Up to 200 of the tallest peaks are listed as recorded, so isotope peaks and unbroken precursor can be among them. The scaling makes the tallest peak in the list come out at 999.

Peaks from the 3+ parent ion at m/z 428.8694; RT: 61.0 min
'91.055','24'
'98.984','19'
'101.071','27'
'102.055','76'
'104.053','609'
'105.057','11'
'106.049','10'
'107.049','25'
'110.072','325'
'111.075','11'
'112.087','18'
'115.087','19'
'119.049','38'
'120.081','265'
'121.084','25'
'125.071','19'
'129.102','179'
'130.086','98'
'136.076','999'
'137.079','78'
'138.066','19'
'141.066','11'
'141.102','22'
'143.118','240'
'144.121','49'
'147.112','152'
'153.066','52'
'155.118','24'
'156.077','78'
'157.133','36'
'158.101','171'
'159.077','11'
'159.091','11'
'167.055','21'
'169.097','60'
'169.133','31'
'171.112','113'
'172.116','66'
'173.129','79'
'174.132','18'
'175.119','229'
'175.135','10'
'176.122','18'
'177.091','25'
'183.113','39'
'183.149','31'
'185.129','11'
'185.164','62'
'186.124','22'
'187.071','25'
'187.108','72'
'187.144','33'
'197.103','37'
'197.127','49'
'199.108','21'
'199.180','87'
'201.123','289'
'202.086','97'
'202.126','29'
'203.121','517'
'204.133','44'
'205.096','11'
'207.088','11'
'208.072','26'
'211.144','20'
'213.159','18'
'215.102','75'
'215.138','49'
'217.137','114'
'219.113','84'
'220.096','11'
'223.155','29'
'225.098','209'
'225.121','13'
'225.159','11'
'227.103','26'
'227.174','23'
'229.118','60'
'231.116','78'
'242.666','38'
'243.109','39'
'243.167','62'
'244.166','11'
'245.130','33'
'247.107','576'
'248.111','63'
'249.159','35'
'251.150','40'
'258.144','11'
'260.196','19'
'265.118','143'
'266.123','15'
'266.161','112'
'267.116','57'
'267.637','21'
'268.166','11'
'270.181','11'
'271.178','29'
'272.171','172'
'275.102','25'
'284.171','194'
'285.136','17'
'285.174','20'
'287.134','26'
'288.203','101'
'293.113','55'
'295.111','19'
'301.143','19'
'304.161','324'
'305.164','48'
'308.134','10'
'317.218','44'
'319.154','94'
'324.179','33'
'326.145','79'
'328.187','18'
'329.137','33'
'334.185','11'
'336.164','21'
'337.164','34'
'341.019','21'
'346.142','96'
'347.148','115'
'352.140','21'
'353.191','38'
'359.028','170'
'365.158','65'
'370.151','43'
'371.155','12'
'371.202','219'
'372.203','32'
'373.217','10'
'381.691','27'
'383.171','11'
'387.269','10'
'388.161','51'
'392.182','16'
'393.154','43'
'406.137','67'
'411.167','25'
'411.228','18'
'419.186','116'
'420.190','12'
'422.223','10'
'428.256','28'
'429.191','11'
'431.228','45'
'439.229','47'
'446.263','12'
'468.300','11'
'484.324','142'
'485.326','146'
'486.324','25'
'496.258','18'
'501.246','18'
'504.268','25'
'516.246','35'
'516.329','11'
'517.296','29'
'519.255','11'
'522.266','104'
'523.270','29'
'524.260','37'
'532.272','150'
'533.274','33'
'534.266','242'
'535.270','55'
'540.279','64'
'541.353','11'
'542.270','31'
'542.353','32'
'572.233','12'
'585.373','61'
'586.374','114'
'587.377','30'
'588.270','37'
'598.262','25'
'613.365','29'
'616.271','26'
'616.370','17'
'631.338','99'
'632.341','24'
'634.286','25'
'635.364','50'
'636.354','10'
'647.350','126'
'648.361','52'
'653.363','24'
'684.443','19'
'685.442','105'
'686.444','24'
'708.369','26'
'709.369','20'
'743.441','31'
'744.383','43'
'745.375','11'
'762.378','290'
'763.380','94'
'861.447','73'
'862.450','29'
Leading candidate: EYMVDLYSHK 99%
Theoretical neutral mass: 1283.5856 Da | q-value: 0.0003 | Order not shown by the fragments: E1-Y2
Annotated peaks:
  147.112 y1 +K
  284.171 y2 +H
  371.202 y3 +S
  534.266 y4 +Y
  267.637 y4++
  647.350 y5 +L
  324.179 y5++
  762.378 y6 +D
  381.691 y6++
  861.447 y7 +V
  431.228 y7++
  293.113 b2 +EY
  129.102 y1-H2O
  130.086 y1-NH3
  266.161 y2-H2O
  353.191 y3-H2O
  422.223 y7-H2O++
  275.102 b2-H2O
  102.055 a1
  265.118 a2
  328.187 internal VDL
  346.142 internal MVD
  370.151 internal YSH-H2O
  388.161 internal YSH
  392.182 internal DLY
  501.246 internal LYSH
  104.053 imm. M
  110.072 imm. H
  136.076 imm. Y
  105.057 imm. M 13C
  111.075 imm. H 13C
  137.079 imm. Y 13C
  266.123 a2 13C
  285.174 y2 13C
  371.155 internal YSH-H2O 13C
  372.203 y3 13C
  535.270 y4 13C
  763.380 y6 13C
  862.450 y7 13C

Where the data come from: The proteins were cleaved with trypsin. The spectra were recorded on Q Exactive HF.